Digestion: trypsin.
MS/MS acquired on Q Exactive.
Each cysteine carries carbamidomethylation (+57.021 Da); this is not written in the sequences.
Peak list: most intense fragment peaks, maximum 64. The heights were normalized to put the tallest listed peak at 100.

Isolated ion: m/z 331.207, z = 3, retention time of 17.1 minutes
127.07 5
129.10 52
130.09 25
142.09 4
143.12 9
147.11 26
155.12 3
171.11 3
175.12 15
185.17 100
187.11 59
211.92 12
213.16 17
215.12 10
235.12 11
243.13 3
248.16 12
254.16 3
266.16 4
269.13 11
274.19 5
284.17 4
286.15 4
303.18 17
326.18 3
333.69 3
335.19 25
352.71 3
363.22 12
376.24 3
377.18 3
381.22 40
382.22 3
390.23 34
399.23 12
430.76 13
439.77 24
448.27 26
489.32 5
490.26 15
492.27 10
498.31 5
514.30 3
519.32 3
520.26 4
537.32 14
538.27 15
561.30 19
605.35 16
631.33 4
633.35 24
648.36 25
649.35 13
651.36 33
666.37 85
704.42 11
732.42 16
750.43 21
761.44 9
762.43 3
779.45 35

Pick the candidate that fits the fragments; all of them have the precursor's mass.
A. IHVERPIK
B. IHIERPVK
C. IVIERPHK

IVIERPHK, option C. b and y ions matched to peaks: 3 for A, 2 for B and 10 for C.

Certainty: very strong
Annotation: 129.10 = y1-H2O; 130.09 = y1-NH3; 147.11 = y1; 185.17 = a2; 213.16 = b2; 235.12 = internal PH; 243.13 = internal IE; 254.16 = internal RP; 266.16 = y2-H2O; 284.17 = y2; 286.15 = internal ER; 333.69 = y5²⁺; 363.22 = y3-H2O; 381.22 = y3; 390.23 = y6²⁺; 399.23 = internal IER; 430.76 = y7-H2O²⁺; 439.77 = y7²⁺; 498.31 = internal VIER; 519.32 = y4-H2O; 520.26 = internal ERPH; 537.32 = y4; 648.36 = y5-H2O; 666.37 = y5; 761.44 = y6-H2O; 762.43 = y6-NH3; 779.45 = y6